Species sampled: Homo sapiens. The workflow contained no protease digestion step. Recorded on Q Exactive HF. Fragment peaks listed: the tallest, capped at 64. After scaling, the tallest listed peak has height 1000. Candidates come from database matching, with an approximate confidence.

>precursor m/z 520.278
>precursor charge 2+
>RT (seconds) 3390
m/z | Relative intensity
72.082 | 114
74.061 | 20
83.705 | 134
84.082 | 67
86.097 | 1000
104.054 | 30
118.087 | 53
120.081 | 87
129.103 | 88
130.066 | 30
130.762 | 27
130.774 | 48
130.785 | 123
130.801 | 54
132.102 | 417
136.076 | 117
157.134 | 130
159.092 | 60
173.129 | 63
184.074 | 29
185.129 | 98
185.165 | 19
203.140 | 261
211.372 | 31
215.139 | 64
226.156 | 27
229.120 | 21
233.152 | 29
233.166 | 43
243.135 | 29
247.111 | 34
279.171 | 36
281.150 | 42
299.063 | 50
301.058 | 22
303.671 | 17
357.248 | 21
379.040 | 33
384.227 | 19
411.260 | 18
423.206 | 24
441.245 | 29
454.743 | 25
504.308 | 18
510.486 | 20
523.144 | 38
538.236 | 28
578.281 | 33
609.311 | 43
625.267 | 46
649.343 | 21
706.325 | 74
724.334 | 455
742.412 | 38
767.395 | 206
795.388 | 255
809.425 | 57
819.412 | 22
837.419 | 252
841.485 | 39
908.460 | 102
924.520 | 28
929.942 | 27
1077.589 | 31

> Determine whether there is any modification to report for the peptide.
No modification to report.

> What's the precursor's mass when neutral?
Applying (m/z − 1.00728) × 2 yields 1038.541 Da.

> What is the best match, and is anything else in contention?
1) KMYDSVLAL - very strong

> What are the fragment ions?
* 72.082 = immonium V
* 84.082 = immonium K-17
* 86.097 = immonium L/I
* 104.054 = immonium M
* 132.102 = y(1)
* 136.076 = immonium Y
* 185.129 = y(2)-18
* 203.140 = y(2)
* 423.206 = b(3)
* 538.236 = b(4)
* 625.267 = b(5)
* 706.325 = b(6)-18
* 724.334 = b(6)
* 809.425 = a(7)
* 819.412 = b(7)-18
* 837.419 = b(7)
* 908.460 = b(8)

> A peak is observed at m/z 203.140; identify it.
Assignment for m/z 203.140: y(2), i.e. the last 2 residues (AL), charge 1+.

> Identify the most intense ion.
The peak at m/z 86.097 is assigned to immonium L/I, which represents the immonium ion of leucine or isoleucine.

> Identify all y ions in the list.
y1 and y2.